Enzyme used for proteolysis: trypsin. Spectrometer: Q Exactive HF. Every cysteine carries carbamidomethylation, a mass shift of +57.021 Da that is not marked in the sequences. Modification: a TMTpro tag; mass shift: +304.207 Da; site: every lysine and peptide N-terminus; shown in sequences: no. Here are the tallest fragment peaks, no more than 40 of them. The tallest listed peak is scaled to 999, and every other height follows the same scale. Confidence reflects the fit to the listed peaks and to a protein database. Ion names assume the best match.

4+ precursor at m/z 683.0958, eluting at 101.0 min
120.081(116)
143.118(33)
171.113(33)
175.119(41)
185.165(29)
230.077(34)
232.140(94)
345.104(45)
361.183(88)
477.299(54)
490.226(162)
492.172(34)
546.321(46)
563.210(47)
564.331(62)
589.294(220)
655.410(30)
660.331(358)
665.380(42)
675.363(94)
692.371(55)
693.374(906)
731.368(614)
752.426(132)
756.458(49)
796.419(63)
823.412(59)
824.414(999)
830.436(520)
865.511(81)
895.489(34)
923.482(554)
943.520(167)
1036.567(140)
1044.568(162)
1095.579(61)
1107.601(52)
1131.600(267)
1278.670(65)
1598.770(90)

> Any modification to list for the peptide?
None.

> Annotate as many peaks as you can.
175.119 [y1], 232.140 [y2], 361.183 [y3], 490.226 [y4], 589.294 [y5], 660.331 [y6], 731.368 [y7], 830.436 [y8], 943.520 [y9], 1044.568 [y10], 1131.600 [y11], 1278.670 [y12], 477.299 [b2], 564.331 [b3], 693.374 [b4], 824.414 [b5], 923.482 [b6], 1036.567 [b7], 1107.601 [b8], 1598.770 [b12], 546.321 [b3-H2O], 675.363 [b4-H2O], 665.380 [a4], 796.419 [a5], 895.489 [a6], 143.118 [int(VA-CO)], 171.113 [int(VA)], 230.077 [int(DN)], 345.104 [int(DDN)], 492.172 [int(DDNF)], 120.081 [imm F]

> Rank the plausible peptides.
TASEMVLADDNFSTIVAAVEEGR (99%)
Further peaks fit a co-eluting peptide: AATFGLILDDVSLTHLTFGK (4+), giving 655.410 [y3], 752.426 [b5], 756.458 [y4], 865.511 [b6]